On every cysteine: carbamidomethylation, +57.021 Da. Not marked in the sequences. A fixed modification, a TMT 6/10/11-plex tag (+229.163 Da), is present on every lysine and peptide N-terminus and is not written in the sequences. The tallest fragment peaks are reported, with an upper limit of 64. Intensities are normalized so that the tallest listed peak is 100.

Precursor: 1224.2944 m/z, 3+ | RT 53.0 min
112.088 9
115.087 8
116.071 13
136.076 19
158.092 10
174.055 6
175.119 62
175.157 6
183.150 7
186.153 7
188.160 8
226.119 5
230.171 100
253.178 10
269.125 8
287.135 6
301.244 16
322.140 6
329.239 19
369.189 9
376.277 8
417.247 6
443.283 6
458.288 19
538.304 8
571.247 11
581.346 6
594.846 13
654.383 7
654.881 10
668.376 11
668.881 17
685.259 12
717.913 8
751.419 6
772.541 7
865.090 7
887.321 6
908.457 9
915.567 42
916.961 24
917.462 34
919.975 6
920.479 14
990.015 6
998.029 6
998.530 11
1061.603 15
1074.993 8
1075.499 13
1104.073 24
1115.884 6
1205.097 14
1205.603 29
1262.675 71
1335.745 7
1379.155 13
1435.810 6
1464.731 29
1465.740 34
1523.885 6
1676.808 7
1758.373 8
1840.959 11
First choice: VNKDCIFVAW(diox)DRPDSDGGSPITGYLIER
P(correct): 85%
Modifications: dioxidation on W10
Theoretical neutral mass: 3669.8503 Da
Error: +3.0 ppm
Cleavages seen: 14 of 27
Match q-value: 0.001
Observed mass: 3669.861 Da
Ions assigned: 175.12 = y1, 417.25 = y3, 1061.60 = y9, 1262.68 = y12, 1464.73 = y14, 1676.81 = y16, 916.96 = y17 2+, 329.24 = b1, 443.28 = b2, 915.57 = b4, 458.29 = b4 2+, 538.30 = b5 2+, 594.85 = b6 2+, 1335.75 = b7, 668.38 = b7 2+, 717.91 = b8 2+, 919.98 = b11 2+, 998.03 = b12 2+, 1104.07 = b14 2+, 1205.10 = b16 2+, 158.09 = y1-NH3, 287.14 = y2-NH3, 908.46 = y17-NH3 2+, 1074.99 = y19-NH3 2+, 301.24 = a1, 772.54 = a3, 322.14 = int TGY, 369.19 = int DRP, 112.09 = immonium R-NH3, 136.08 = immonium Y, 230.17 = tag ion, 668.88 = b7 2+ isotope, 917.46 = y17 2+ isotope, 998.53 = b12 2+ isotope, 1075.50 = y19-NH3 2+ isotope, 1205.60 = b16 2+ isotope, 1465.74 = y14 isotope

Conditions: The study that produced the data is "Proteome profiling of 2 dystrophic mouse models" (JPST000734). Organism of origin: Mus musculus. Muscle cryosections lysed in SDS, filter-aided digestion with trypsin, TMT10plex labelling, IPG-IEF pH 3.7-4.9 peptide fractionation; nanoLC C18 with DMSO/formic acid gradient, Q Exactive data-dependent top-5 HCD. enzyme=trypsin. Measured on Q Exactive (HCD).